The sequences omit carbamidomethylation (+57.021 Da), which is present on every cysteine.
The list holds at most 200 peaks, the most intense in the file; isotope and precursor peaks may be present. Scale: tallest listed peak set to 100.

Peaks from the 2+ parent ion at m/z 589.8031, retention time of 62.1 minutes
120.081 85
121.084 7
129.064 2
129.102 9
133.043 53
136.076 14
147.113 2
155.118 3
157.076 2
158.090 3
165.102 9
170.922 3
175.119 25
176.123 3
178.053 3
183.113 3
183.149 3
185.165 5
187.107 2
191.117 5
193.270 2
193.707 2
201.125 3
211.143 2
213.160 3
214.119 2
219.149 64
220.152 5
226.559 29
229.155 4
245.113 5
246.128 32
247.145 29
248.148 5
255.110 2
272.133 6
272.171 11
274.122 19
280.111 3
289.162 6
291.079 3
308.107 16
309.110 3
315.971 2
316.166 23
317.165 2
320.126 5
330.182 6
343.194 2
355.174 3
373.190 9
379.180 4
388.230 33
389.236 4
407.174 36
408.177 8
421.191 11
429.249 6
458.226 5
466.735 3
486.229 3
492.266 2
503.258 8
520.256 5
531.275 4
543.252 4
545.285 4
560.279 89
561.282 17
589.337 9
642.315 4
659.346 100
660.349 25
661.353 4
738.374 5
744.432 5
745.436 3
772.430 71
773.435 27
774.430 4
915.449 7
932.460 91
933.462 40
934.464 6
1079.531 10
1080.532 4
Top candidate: VFCLVGDVNR - secure
PTMs: only the fixed ones
Theoretical neutral mass: 1177.5914 Da
Error: +0.2 ppm
Intensity explained: 82%
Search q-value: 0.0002
Order taken from the database: none
Peak identities: 175.119 [y1 +R], 289.162 [y2 +N], 388.230 [y3 +V], 503.258 [y4 +D], 560.279 [y5 +G], 659.346 [y6 +V], 772.430 [y7 +L], 932.460 [y8 +C], 466.735 [y8(2+)], 1079.531 [y9 +F], 247.145 [b2 +VF], 407.174 [b3 +C], 520.256 [b4 +L], 158.090 [y1-17], 272.133 [y2-17], 486.229 [y4-17], 543.252 [y5-17], 642.315 [y6-17], 458.226 [y8-17(2+)], 219.149 [a2], 379.180 [a3], 492.266 [a4], 185.165 [internal LV-28], 213.160 [internal LV], 214.119 [internal VN], 246.128 [internal CL-28], 274.122 [internal CL], 280.111 [internal FC-28], 308.107 [internal FC], 373.190 [internal CLV], 421.191 [internal FCL], 120.081 [F immonium], 133.043 [C(cam) immonium], 121.084 [F immonium iso1], 176.123 [y1 iso1], 220.152 [a2 iso1], 248.148 [b2 iso1], 309.110 [internal FC iso1], 389.236 [y3 iso1], 408.177 [b3 iso1], 561.282 [y5 iso1], 660.349 [y6 iso1], 661.353 [y6 iso2], 773.435 [y7 iso1], 933.462 [y8 iso1], 934.464 [y8 iso2], 1080.532 [y9 iso1]

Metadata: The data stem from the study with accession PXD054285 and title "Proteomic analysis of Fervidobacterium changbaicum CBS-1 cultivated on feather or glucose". Source organism: Fervidobacterium changbaicum. Sample conditions: strain: CBS-1; genome: CP026721. The protease used was trypsin. Mass spectrometer: Orbitrap Exploris 480.